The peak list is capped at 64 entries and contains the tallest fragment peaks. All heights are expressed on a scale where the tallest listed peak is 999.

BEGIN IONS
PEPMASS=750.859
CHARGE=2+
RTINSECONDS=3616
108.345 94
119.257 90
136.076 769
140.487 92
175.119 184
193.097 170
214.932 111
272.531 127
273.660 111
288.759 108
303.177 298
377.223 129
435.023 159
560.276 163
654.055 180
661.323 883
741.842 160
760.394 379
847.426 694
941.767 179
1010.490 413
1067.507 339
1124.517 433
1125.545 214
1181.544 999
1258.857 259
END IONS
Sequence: VGYGGGYSVTQEQR
Certainty: 99%
Modifications: none
Molecular formula: C64H97N19O23
Calculated mass: 1499.7005 Da
Explained intensity: 74%
Cleavages seen: 10 of 13
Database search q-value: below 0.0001
Precursor neutral mass: 1499.703 Da
Matched peaks: 136.076: Imm-Y, 175.119: y1, 303.177: y2, 560.276: y4, 661.323: y5, 741.842: precursor-H2O²⁺, 760.394: y6, 847.426: y7, 1010.490: y8, 1067.507: y9, 1124.517: y10, 1181.544: y11

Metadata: The origin of the sample is Salmonella enterica subsp. enterica serovar Typhimurium str. 14028S. Proteolytic enzyme: trypsin. Data were collected on Q Exactive.